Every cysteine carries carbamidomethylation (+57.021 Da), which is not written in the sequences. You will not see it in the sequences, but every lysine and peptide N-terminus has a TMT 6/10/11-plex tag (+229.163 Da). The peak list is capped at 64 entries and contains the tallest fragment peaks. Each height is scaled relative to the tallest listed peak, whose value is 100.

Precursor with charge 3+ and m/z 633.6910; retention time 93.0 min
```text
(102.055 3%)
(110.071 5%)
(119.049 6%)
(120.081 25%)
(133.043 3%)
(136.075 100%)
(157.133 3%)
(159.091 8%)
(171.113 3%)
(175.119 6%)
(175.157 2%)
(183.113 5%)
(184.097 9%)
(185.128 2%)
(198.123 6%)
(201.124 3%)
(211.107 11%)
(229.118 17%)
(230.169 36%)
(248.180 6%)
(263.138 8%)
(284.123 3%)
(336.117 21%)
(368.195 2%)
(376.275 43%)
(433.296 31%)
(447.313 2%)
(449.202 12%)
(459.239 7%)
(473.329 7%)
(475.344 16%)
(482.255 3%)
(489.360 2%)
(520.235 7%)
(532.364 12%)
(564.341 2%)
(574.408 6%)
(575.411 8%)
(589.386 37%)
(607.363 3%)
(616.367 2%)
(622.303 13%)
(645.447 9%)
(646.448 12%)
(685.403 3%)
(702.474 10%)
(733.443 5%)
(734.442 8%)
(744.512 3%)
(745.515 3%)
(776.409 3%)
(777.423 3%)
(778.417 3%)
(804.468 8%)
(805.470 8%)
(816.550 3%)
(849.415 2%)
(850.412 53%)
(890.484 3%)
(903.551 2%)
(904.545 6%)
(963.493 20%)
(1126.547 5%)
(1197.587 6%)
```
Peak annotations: 136.075 -> imm Y, 157.133 -> internal AI-CO, 171.113 -> internal IG, 185.128 -> internal AI, 201.124 -> internal LD-CO, 229.118 -> internal LD, 230.169 -> intact tag, 376.275 -> y1, 433.296 -> y2, 459.239 -> b2, 532.364 -> y3, 589.386 -> y4, 622.303 -> b3, 702.474 -> y5, 850.412 -> b5, 963.493 -> b6, 1197.587 -> b8
Candidate: NDYLDIYAIGVGK (prob. 99%)
Calculated mass: 1898.0555 Da
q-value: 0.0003
Taxon: Felis catus
Observed mass: 1898.051 Da
Stretches of unproven order: N1-D2, L4-D5, Y7-A8

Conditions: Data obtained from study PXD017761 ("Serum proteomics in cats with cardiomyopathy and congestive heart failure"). The sample material stems from Felis catus. The study looks for serum protein biomarkers of feline primary cardiomyopathy with congestive heart failure. Serum from cats with cardiomyopathy and congestive heart failure, cats with asymptomatic cardiomyopathy and healthy cats was compared by TMT-based quantitative proteomics. Each run is a TMT sixplex pool of five samples plus a pooled internal standard. Sample details: material: serum. Cleavage enzyme: trypsin. Data acquired on Q Exactive.